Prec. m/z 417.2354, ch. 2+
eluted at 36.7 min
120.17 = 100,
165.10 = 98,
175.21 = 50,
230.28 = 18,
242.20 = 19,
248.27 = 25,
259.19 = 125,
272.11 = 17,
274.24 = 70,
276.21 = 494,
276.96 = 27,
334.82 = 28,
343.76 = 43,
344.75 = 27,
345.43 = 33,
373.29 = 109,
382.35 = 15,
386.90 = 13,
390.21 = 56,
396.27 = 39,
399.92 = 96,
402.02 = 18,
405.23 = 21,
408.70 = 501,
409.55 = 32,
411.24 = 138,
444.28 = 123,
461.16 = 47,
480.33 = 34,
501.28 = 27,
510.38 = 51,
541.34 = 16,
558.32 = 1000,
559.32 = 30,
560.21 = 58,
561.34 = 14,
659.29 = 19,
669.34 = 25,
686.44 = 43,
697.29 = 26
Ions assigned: y1 at 175.21, a2 at 248.27, b2-17 at 259.19, y2 at 274.24, b2 at 276.21, y6^2 at 343.76, y3 at 373.29, b3 at 390.21, precursor-18^2 at 408.70, y4 at 444.28, b4 at 461.16, y5 at 558.32, y5 iso1 at 559.32, b5 at 560.21, b5 iso1 at 561.34, y6-17 at 669.34, y6 at 686.44
Assignment: FQNAVVR (0.99)
Modifications: none
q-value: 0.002
Measured neutral mass: 832.456 Da

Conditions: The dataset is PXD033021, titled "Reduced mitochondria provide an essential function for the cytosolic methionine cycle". Source species: Paratrimastix pyriformis. enzyme=trypsin. The measurements used Orbitrap Fusion as the mass spectrometer and CID for fragmentation. Fragment masses are of low resolution, good to about 0.5 m/z.